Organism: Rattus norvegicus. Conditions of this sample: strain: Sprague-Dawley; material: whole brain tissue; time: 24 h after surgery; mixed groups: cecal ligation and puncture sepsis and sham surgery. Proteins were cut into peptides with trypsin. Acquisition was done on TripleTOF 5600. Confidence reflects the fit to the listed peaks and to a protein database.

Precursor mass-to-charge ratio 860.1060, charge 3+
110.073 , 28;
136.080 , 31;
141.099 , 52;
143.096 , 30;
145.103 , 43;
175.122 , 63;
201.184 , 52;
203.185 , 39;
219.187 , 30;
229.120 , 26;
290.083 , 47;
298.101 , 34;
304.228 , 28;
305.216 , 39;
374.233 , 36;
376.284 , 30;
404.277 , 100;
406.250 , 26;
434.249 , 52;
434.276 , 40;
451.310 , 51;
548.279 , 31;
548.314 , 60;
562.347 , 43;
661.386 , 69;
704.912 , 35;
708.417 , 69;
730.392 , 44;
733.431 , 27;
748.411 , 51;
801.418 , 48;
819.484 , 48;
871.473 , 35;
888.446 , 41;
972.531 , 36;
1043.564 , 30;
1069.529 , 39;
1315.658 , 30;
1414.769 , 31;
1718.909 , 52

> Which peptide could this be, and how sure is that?
[+304.2054]-ENLSAC[+57.0215]EAQDLATYEQK[+304.2054] (99%)

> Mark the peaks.
b1+ (434.249); y1+ (451.310); y2-NH3+ (562.347); b3+ (661.386); y3+ (708.417); b4-H2O+ (730.392); b4+ (748.411); y4+ (871.473); y5+ (972.531); y6+ (1043.564)

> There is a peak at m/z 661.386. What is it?
At m/z 661.386: b3+, corresponding to the first 3 residues (ENL), charge 1+.

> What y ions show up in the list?
y1, y3, y4, y5 and y6.